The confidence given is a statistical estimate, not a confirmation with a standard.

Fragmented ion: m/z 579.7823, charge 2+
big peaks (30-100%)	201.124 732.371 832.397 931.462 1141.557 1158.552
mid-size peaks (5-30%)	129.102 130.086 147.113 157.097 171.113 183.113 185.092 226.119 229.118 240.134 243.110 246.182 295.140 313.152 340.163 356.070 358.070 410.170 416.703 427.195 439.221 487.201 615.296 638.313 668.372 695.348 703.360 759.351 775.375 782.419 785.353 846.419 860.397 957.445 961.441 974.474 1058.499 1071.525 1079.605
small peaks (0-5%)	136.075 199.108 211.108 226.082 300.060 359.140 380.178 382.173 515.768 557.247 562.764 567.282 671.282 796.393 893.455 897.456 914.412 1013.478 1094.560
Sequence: SPQNPM[Oxidation]NQKV
Probability: 0.99
Alternatives: n/a
PTMs: oxidation on M6; Theoretical neutral mass: 1157.5499 Da; Intensity explained: 44%; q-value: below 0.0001; Source protein: Coiled-coil domain-containing protein 124 isoform X1 (LOC113496669, A0A7E5VU16); Residues: 203-212; Organism: Trichoplusia ni; Neutral mass: 1157.550 Da; Residues whose order the peaks leave open: P5-M6, N7-Q8, K9-V10
What each peak is:
157.097,a2
185.092,b2
246.182,y2
295.140,b3-H2O
313.152,b3
340.163,int(PQN)
359.140,int(NPM[Oxidation])
410.170,b4-NH3
427.195,b4
487.201,int(QNPM[Oxidation])
615.296,int(PM[Oxidation]NQK)
668.372,y6-CH4SO
671.282,b6
732.371,y6
782.419,y7-CH4SO
846.419,y7
957.445,y8-NH3
974.474,y8
1071.525,y9
1158.552,precursor

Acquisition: The study covers Spodoptera frugiperda and Trichoplusia ni. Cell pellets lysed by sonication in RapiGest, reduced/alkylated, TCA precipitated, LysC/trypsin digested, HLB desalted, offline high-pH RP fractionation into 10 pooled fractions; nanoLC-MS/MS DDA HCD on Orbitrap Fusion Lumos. Conditions of this sample: strain: High Five; material: cells; extract: tryptic peptides, high pH reversed-phase prefractionated; method: MaxQuant Andromeda peak list, HCD FTMS. Enzyme: trypsin. Where isotope peaks gave a fragment's charge, it was converted to its singly charged m/z.